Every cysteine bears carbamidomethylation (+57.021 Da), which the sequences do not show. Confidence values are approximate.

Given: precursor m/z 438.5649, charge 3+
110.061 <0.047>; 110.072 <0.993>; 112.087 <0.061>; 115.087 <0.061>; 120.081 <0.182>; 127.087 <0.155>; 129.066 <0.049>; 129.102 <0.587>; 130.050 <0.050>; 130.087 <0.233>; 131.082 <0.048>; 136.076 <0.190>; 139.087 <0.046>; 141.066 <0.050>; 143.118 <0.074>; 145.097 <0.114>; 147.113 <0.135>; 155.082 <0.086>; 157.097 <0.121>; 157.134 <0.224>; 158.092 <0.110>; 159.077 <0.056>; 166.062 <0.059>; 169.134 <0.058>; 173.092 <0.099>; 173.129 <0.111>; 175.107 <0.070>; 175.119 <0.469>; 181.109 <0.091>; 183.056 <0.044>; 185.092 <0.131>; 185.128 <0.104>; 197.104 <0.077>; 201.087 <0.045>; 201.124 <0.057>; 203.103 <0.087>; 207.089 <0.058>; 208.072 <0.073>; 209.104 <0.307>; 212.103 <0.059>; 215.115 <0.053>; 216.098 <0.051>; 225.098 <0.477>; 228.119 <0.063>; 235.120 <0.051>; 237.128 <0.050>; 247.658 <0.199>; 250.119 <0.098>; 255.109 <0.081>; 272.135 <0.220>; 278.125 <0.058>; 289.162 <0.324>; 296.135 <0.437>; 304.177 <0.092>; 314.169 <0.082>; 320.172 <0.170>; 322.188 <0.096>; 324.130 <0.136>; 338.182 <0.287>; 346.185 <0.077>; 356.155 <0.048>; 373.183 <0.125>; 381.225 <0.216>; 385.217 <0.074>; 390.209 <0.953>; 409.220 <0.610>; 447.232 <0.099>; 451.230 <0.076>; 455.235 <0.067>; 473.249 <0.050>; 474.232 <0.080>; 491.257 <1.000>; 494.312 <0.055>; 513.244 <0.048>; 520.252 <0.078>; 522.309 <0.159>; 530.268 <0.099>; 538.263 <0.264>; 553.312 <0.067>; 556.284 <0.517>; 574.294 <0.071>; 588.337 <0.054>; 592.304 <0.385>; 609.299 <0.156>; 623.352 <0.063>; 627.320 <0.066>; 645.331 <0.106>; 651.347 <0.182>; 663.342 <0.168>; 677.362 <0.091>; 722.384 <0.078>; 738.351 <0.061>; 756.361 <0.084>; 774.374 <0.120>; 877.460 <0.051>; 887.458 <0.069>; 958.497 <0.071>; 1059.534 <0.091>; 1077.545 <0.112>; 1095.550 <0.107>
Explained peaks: 110.072 = Imm-H, 112.087 = Imm-R-NH3, 145.097 = internal AT-CO, 155.082 = internal AT-H2O, 157.134 = internal AI-CO, 158.092 = y1-NH3, 173.092 = internal AT, 173.129 = a2, 175.107 = internal TT-CO, 175.119 = y1, 181.109 = internal HA-CO, 185.092 = internal TT-H2O, 185.128 = internal AI, 197.104 = internal SH-CO, 201.087 = internal EA, 201.124 = b2, 203.103 = internal TT, 207.089 = internal SH-H2O, 209.104 = internal HA, 216.098 = internal TN, 225.098 = internal SH, 237.128 = y4-H2O++, 272.135 = y2-NH3, 278.125 = internal SHA-H2O, 289.162 = y2, 296.135 = internal SHA, 314.169 = internal AIE, 320.172 = b3-H2O, 322.188 = internal HAI, 338.182 = b3, 373.183 = y3-NH3, 381.225 = a4, 390.209 = y3, 409.220 = b4, 451.230 = internal HAIE, 473.249 = y4-H2O, 474.232 = y4-NH3, 491.257 = y4, 494.312 = a5, 522.309 = b5, 574.294 = y5-H2O, 592.304 = y5, 623.352 = a6, 645.331 = y6-H2O, 651.347 = b6, 663.342 = y6, 722.384 = b7, 774.374 = y7-H2O, 887.458 = y8-H2O, 958.497 = y9-H2O, 1095.550 = y10-H2O
Putative IDs:
1. ISHAIEATTTNR (confidence 99%)
Formula: C54H92N18O20
Calculated monoisotopic mass: 1312.6735 Da
Bonds covered: 10 of 11
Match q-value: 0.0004
Observed mass: 1312.673 Da
Order taken from the database: I1-S2

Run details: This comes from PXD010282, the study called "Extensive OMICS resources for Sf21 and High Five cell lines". Species listed for the study: Spodoptera frugiperda and Trichoplusia ni. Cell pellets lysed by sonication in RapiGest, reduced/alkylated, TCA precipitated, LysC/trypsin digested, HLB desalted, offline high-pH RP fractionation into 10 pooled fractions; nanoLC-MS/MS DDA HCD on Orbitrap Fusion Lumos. Sample details: strain: Sf21; material: cells; extract: tryptic peptides, high pH reversed-phase prefractionated; method: MaxQuant Andromeda peak list, HCD FTMS. The protease here was trypsin. Note that fragments of known charge are reported as if singly charged.